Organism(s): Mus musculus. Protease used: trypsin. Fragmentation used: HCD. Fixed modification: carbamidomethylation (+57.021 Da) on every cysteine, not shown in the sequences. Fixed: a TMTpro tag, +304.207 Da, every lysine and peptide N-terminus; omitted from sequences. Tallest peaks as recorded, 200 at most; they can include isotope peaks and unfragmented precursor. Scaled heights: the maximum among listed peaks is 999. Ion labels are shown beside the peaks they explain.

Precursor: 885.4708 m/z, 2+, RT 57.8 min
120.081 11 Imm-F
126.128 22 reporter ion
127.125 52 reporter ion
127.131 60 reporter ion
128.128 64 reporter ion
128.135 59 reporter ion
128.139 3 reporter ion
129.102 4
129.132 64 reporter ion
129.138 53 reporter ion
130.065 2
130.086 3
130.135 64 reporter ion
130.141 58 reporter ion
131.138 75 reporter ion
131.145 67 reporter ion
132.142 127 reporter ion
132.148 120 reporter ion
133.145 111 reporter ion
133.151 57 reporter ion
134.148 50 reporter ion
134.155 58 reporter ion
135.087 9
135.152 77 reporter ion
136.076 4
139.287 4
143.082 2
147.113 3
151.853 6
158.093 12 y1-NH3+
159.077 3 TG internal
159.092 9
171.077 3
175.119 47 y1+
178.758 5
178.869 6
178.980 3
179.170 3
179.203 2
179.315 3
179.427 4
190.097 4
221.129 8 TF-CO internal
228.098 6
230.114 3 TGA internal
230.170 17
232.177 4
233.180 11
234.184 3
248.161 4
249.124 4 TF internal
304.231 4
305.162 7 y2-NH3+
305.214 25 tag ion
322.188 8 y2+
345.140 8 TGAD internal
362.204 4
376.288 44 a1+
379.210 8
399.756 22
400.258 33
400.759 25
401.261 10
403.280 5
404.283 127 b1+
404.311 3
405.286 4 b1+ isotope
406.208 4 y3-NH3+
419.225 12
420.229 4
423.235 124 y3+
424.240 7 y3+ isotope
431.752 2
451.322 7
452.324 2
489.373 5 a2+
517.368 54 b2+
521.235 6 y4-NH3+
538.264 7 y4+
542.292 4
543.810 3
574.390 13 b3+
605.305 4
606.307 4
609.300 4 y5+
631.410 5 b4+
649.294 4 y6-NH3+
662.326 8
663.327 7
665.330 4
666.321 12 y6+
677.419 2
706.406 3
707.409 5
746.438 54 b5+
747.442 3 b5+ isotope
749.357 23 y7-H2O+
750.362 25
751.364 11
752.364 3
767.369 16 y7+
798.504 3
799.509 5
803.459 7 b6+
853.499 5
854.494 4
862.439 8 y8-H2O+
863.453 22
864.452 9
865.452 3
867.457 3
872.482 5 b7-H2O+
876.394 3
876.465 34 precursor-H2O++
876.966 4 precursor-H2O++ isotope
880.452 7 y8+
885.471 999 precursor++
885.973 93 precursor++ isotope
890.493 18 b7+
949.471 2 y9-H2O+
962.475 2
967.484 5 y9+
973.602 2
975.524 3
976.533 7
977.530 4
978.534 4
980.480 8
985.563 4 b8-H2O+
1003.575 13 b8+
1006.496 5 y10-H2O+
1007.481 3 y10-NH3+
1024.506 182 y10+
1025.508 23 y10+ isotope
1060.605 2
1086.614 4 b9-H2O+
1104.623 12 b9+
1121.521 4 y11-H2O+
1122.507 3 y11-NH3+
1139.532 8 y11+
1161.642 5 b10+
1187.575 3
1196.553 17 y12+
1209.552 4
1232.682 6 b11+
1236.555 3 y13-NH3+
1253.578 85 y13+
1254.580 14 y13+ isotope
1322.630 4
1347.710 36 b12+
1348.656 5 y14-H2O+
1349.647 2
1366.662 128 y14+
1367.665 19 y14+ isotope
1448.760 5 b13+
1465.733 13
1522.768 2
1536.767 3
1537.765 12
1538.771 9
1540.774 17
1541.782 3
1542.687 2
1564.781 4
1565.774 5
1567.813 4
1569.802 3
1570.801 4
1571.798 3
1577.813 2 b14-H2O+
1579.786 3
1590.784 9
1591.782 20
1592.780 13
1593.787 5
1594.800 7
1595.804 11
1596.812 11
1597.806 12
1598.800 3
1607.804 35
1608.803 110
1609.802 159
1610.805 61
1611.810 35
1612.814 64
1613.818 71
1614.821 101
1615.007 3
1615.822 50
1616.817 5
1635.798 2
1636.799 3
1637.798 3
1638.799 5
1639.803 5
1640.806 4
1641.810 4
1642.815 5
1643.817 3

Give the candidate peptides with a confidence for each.
VIGGDGSLTGADTFR (99%)

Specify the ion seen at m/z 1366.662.
m/z 1366.662 corresponds to y14+, i.e. the last 14 residues (IGGDGSLTGADTFR), charge 1+.

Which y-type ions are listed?
y1, y2, y3, y4, y5, y6, y7, y8, y9, y10, y11, y12, y13 and y14.

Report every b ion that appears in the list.
b1, b2, b3, b4, b5, b6, b7, b8, b9, b10, b11, b12 and b13.

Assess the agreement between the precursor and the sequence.
m/z calculated: 885.4713. Resulting error: -0.5 ppm.